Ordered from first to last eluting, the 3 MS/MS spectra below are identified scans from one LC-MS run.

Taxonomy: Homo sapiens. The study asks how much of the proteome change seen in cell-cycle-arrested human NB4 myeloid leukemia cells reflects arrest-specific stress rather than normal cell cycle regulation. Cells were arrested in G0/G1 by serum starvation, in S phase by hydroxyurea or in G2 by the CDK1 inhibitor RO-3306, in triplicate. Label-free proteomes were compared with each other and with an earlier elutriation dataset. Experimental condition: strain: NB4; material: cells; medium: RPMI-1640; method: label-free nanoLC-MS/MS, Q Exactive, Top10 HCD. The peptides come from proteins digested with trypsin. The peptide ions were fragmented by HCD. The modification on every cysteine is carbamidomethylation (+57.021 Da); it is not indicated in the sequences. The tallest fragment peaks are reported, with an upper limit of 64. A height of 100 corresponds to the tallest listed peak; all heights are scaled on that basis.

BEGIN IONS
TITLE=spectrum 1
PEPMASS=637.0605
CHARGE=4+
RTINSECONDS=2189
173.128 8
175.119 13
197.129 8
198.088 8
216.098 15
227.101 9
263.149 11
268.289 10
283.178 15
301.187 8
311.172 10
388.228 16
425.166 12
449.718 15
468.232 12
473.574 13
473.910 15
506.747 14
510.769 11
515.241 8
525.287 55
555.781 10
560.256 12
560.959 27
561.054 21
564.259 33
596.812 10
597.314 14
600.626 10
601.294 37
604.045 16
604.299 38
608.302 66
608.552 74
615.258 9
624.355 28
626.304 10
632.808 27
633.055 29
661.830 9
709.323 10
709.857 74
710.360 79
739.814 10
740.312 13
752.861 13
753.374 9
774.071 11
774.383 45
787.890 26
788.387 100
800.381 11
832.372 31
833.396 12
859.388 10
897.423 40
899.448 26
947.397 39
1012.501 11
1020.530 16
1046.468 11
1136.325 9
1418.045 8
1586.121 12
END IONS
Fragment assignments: 175.12 is y1 +R; 388.23 is y3 +NV; 525.29 is y4 +H; 263.15 is y4++; 624.36 is y5 +V; 1020.53 is y9; 510.77 is y9++; 596.81 is y11++ +TA; 709.86 is y13++ +PE; 473.57 is y13+++; 774.38 is y14++ +E; 608.30 is y22++++; 615.26 is b5; 897.42 is b8 +PGK; 564.26 is b10++ +TE; 632.81 is precursor-NH3++++; 283.18 is int. PGK; 473.91 is y13+++ M+1; 597.31 is y11++ M+1; 608.55 is y22++++ M+1; 633.06 is precursor-NH3++++ M+1; 710.36 is y13++ M+1
Possible peptides: {"DPDRMPGKTEPETAGPNQVHNVR": "fairly confident, 90%"}
Theoretical neutral mass: 2544.2139 Da; Intensity explained: 50%; Taxon: Homo sapiens

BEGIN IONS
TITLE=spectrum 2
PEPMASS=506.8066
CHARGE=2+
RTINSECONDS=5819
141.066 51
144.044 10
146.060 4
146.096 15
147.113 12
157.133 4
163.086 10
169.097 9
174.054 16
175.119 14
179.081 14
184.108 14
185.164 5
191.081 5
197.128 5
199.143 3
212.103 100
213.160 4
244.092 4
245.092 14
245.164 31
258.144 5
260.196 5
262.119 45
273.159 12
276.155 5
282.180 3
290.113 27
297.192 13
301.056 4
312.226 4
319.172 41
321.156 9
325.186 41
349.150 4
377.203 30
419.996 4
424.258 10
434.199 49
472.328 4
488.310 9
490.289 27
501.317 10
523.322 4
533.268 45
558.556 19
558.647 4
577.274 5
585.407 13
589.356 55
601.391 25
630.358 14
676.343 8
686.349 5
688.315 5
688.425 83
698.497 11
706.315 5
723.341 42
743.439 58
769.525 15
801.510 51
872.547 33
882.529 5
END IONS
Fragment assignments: 147.11 is y1 +K; 276.16 is y2 +E; 377.20 is y3 +T; 490.29 is y4 +L; 589.36 is y5 +V; 688.43 is y6 +V; 801.51 is y7 +L; 872.55 is y8 +A; 141.07 is b1 +(carb)-P; 212.10 is b2 +A; 325.19 is b3 +L; 424.26 is b4 +V; 523.32 is b5 +V; 258.14 is y2-H2O; 184.11 is a2; 297.19 is a3; 185.16 is int. LV-CO; 199.14 is int. VV; 213.16 is int. LV; 312.23 is int. LVV
Possible peptides: {"(carb)-PALVVLTEK": "confident, 99%"}
Theoretical neutral mass: 1011.5964 Da; Intensity explained: 45%; Taxon: Homo sapiens

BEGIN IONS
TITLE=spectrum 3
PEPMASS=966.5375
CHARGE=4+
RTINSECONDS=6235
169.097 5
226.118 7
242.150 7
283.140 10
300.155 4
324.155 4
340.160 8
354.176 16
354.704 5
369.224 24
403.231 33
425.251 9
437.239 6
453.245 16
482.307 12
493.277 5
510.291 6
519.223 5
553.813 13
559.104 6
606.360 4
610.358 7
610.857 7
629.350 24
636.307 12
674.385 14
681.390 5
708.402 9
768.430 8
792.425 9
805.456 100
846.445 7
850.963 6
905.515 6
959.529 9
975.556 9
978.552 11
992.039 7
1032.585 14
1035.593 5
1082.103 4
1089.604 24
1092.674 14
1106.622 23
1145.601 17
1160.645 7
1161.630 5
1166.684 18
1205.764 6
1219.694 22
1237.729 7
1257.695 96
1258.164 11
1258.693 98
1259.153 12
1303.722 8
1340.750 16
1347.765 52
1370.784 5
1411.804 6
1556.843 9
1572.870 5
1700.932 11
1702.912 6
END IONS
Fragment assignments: 369.22 is y3 +PPR; 482.31 is y4 +L; 708.40 is y6 +PE; 354.70 is y6++; 805.46 is y7 +P; 403.23 is y7++; 975.56 is y9 +GL; 1032.59 is y10 +G; 1089.60 is y11 +G; 1160.65 is y12 +A; 1257.70 is y13 +P; 629.35 is y13++; 1370.78 is y14 +L; 1556.84 is y16 +GE; 1258.16 is y26++; 681.39 is b7; 768.43 is b8 +S; 978.55 is b10 +PL; 1035.59 is b11 +G; 1106.62 is b12 +A; 553.81 is b12++; 1219.69 is b13 +L; 610.36 is b13++; 1347.77 is b14 +Q; 674.39 is b14++; 1572.87 is b17 +PGA; 1700.93 is b18 +Q; 850.96 is b18++; 992.04 is b21++ +PAN; 169.10 is int. PA; 226.12 is int. QP; 242.15 is int. LQ; 283.14 is int. QPG; 300.16 is int. LGE; 324.16 is int. PPE; 340.16 is int. PAGGG; 354.18 is int. QPGA; 437.24 is int. LPPE; 453.25 is int. PAGGGL; 493.28 is int. PANPL; 510.29 is int. PLLGE; 606.36 is int. PANPLL; 610.86 is b13++ M+1; 1258.69 is y13 M+1
Possible peptides: {"KPGILGDSPLGALQPGAQPANPLLGELPAGGGLPPELPPR as its M+1 isotope": "fairly confident, 90%"}
Theoretical neutral mass: 3861.1153 Da; Intensity explained: 81%; Taxon: Homo sapiens